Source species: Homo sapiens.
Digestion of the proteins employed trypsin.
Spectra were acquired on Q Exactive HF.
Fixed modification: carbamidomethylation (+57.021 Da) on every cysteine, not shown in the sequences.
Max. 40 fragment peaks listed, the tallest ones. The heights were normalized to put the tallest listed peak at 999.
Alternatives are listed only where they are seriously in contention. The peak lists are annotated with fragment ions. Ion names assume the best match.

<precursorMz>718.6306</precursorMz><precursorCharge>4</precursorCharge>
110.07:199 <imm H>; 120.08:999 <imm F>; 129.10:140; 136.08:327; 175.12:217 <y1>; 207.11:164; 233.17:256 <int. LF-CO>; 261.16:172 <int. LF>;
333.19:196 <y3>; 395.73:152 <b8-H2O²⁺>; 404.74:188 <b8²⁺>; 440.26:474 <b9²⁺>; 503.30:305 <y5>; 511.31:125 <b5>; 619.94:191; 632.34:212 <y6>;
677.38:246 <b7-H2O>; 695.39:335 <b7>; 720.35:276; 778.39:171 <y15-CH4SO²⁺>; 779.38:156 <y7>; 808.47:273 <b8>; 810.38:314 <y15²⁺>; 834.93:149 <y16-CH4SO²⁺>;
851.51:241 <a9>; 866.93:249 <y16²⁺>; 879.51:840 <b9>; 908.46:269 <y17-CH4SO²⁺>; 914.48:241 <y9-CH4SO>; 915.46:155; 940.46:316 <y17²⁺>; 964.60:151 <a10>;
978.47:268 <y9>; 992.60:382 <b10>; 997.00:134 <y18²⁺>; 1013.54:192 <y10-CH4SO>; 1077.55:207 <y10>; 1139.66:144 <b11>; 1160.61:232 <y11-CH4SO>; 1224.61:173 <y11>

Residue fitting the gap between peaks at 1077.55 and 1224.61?
The difference is 147.06, which corresponds to phenylalanine (F), residue mass 147.07.

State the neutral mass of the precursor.
The neutral mass is 2870.493 Da, from (m/z − 1.00728) × 4.

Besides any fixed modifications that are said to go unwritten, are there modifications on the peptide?
Yes. Mods: oxidation on M21.

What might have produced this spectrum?
#1 LRPGSPSLALFLSNGHFVAQM[Oxidation]EGLGTR - confident

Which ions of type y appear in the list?
y1, y3, y5, y6, y7, y9, y10, y11, y15, y16, y17 and y18.